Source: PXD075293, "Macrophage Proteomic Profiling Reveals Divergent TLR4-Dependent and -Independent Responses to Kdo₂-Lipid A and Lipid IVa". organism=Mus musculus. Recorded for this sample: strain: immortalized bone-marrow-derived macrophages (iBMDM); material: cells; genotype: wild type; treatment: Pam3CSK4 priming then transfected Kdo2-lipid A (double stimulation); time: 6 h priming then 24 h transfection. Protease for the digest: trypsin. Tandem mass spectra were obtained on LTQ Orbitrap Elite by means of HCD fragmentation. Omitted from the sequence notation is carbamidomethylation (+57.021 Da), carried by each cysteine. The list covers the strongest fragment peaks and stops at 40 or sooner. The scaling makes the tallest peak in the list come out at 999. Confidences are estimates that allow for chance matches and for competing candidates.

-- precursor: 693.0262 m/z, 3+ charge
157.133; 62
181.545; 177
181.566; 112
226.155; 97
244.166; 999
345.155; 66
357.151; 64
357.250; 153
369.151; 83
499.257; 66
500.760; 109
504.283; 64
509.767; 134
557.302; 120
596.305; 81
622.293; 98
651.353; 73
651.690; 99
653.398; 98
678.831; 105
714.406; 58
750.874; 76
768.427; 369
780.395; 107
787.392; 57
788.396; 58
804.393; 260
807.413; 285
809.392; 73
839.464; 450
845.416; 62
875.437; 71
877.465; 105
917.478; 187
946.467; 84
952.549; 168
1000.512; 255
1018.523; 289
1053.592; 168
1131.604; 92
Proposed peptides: unidentified
Measured neutral mass: 2076.057 Da